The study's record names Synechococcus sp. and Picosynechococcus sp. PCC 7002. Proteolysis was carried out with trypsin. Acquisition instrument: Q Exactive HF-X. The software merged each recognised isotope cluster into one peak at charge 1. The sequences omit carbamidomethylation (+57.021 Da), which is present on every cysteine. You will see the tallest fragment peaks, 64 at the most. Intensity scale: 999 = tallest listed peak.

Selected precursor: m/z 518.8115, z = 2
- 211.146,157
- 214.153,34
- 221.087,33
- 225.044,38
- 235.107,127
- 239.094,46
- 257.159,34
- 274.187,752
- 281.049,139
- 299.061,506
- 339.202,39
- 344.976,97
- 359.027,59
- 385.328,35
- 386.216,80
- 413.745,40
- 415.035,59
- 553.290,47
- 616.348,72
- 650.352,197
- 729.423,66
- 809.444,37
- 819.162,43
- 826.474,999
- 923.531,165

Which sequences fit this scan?
LPPLQVDVR
Estimated confidence: 99%

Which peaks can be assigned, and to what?
211.15: b2 | 257.16: y2-NH3 | 274.19: y2 | 339.20: internal-PLQ | 413.75: y7(2+) | 616.35: y5 | 650.35: internal-PPLQVD | 729.42: y6 | 809.44: y7-NH3 | 826.47: y7 | 923.53: y8

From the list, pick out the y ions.
y2, y5, y6, y7 and y8.

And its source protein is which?
Proline--tRNA ligase (proS, B1XP53, Picosynechococcus sp.), residues 407 to 415.

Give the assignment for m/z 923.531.
Ion y8 is the peak at m/z 923.531: the last 8 residues (PPLQVDVR), charge 1+.

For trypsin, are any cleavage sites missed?
Missed cleavages: none.